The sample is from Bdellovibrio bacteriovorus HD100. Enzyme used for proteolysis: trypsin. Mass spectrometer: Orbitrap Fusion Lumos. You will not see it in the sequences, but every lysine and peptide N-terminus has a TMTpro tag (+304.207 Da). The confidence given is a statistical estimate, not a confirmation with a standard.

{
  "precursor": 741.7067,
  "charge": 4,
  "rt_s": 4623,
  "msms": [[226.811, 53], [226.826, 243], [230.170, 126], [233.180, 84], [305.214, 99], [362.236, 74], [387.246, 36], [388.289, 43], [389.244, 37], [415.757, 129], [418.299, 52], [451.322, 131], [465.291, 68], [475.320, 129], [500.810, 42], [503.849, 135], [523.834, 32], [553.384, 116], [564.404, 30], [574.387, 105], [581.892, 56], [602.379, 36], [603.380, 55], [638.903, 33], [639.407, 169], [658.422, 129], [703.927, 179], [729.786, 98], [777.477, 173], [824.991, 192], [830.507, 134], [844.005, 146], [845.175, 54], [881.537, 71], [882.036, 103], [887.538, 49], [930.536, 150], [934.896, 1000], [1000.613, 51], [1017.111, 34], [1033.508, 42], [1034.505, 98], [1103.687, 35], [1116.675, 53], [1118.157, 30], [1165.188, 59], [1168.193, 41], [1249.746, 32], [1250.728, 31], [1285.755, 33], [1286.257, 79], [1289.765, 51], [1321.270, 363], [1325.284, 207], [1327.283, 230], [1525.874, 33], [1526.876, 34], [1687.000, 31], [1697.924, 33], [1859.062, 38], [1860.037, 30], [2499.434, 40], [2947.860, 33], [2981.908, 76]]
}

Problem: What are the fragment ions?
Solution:
y1 451.32
y4 777.48
y4^2+ 389.24
y6^2+ 523.83
y7 1103.69
y9^2+ 658.42
y12 1687.00
y12^2+ 844.01
y14 1859.06
y17^3+ 830.51
b1 362.24
b2 475.32
b3 574.39
b4^2+ 503.85
b5^2+ 553.38
b6^2+ 581.89
b7^2+ 639.41
b8^2+ 703.93
b10^2+ 824.99
b11^2+ 881.54
b15^3+ 729.79
cleaved tag 305.21
b11^2+ isotope 882.04

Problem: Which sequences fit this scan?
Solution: GIVKVGDEIEIVGIRPTQK
Conf.: high

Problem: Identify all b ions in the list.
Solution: b1, b2, b3, b4, b5, b6, b7, b8, b10, b11 and b15.

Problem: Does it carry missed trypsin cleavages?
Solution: 1 in total, after K4.

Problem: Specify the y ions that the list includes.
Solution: y1, y4, y6, y7, y9, y12, y14 and y17.

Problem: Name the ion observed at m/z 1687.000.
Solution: Peak at m/z 1687.000, assigned y12: the last 12 residues (EIEIVGIRPTQK), charge 1+.